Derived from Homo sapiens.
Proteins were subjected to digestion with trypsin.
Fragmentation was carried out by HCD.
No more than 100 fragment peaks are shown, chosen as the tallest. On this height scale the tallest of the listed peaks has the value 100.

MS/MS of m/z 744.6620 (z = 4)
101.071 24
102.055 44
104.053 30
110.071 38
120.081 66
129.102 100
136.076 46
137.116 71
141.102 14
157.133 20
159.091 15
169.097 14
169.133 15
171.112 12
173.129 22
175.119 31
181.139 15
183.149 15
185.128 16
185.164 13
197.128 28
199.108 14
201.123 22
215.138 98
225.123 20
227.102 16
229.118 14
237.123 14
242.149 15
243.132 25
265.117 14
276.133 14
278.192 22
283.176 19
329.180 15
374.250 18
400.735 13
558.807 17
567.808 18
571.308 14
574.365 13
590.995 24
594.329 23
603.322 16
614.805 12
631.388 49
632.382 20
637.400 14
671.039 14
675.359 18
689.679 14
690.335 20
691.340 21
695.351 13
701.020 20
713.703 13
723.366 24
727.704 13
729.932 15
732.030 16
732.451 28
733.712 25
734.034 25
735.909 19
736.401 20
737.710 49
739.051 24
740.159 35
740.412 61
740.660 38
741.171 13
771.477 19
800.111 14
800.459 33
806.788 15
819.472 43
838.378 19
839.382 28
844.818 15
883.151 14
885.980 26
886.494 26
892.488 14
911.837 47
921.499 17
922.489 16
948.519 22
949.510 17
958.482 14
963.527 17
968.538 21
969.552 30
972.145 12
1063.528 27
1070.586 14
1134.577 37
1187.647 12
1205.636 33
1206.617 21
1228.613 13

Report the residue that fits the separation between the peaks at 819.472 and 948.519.
The peaks are 129.047 apart, matching glutamate (E) with residue mass 129.043.

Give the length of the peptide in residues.
Its length is 29 residues.

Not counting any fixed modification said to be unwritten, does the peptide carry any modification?
No, none.

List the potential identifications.
  ELSDIAHRIVAPGKGILAADESTGSIAKR (almost certain, 99%)

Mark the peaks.
175.119 is y1+; 374.250 is y3+; 574.365 is y5+; 631.388 is y6+; 732.451 is y7+; 819.472 is y8+; 948.519 is y9+; 1063.528 is y10+; 1134.577 is y11+; 1205.636 is y12+; 885.980 is y18++; 590.995 is y18+++; 921.499 is y19++; 806.788 is y24+++; 911.837 is y27+++; 243.132 is b2+; 922.489 is b8+; 567.808 is b10++; 736.401 is y15-NH3++; 225.123 is b2-H2O+; 558.807 is b10-H2O++; 1187.647 is b11-H2O+; 594.329 is b11-H2O++; 735.909 is b14-NH3++; 1070.586 is b21-NH3++; 102.055 is a1+; 215.138 is a2+; 740.159 is p-H2O++++; 740.412 is p-NH3++++; 283.176 is int(PGK); 329.180 is int(GSIA); 110.071 is immonium H; 740.660 is p-NH3++++ iso1

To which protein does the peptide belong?
Fructose-bisphosphate aldolase A (ALDOA, P04075), residues 15 to 43.

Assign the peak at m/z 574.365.
Peak m/z 574.365 -> y5+: the last 5 residues (SIAKR), charge 1+.